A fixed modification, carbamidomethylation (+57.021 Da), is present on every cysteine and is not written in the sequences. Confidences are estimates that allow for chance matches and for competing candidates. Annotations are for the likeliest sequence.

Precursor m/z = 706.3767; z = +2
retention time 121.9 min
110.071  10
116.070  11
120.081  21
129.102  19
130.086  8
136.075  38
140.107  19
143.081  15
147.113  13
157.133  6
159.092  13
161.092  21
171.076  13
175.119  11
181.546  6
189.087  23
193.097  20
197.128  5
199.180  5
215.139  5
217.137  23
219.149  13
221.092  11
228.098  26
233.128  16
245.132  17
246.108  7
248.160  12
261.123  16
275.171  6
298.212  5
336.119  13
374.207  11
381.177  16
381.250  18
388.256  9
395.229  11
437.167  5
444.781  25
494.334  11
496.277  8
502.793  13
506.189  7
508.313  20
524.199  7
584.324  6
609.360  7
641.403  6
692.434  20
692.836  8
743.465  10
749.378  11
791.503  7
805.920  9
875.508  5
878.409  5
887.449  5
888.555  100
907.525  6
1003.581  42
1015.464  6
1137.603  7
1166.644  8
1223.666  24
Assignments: 888.555 = y7, 1003.581 = y8, 136.075 = immonium Y, 228.098 = b3-H2O, 444.781 = y7^2, 1223.666 = y10, 189.087 = b2, 120.081 = immonium F, 161.092 = a2, 508.313 = y4, 193.097 = internal GY-CO, 692.434 = y5, 129.102 = y1-H2O, 381.250 = internal PVK[Propionyl], 171.076 = b2-H2O, 336.119 = internal GYD, 147.113 = y1, 248.160 = y2, 395.229 = y3, 494.334 = internal PVK[Propionyl]L, 221.092 = internal GY, 1166.644 = y9, 496.277 = internal DPVK[Propionyl], 130.086 = y1-NH3, 246.108 = b3, 506.189 = b5-H2O, 791.503 = y6, 524.199 = b5, 641.403 = internal PVK[Propionyl]LF, 197.128 = internal PV, 437.167 = internal TGYD, 298.212 = internal K[Propionyl]L
Leading candidate: STGYDPVK[Propionyl]LFTK, very likely, 90%
Modifications: propionylation on K8
Elemental formula: C66H102N14O20
Theoretical neutral mass: 1410.7395 Da
Precursor mass error: -0.4 ppm
Cleavages seen: 10 of 11
Protein's organism: Homo sapiens
Stretches of unproven order: S1-T2

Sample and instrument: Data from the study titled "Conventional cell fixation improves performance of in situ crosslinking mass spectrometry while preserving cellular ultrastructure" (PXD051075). Species listed for the study: Escherichia coli and Homo sapiens. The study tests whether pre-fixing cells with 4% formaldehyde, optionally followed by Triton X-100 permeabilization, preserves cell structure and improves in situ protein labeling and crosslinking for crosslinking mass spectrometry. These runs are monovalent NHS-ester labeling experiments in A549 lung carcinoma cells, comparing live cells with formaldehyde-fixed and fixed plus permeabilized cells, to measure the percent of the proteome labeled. Experimental condition: strain: A549; material: cells; treatment: 4% formaldehyde fixation; dose: 1 mM labeling reagent; time: 30 min labeling; medium: Ham's F-12K with 10% FBS. Proteins were subjected to digestion with trypsin. Setup: Orbitrap Eclipse, HCD.